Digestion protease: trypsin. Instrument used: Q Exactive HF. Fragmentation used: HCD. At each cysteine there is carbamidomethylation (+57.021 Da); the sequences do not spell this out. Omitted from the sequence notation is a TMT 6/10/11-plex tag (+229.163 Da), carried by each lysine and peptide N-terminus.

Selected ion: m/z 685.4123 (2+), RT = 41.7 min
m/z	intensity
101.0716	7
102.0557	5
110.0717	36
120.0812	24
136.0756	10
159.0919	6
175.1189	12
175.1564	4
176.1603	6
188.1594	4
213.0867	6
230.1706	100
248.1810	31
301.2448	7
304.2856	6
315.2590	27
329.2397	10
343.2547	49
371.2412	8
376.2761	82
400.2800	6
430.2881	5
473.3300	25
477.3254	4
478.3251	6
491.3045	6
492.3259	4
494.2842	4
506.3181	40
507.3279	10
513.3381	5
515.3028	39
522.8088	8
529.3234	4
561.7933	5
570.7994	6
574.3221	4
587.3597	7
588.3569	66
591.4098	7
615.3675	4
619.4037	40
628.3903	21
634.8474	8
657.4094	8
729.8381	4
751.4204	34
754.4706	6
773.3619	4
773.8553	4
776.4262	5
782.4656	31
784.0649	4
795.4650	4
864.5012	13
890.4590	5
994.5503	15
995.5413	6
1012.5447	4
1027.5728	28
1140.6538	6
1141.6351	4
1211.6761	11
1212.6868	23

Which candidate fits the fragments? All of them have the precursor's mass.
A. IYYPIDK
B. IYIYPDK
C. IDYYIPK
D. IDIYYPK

B

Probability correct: 99%
Fragment matches: 136.0756 imm. Y; 213.0867 int(PD); 230.1706 whole tag; 315.2590 a1; 343.2547 b1; 376.2761 y1; 478.3251 a2; 491.3045 y2; 506.3181 b2; 588.3569 y3; 591.4098 a3; 619.4037 b3; 751.4204 y4; 754.4706 a4; 782.4656 b4; 864.5012 y5; 994.5503 b6; 1027.5728 y6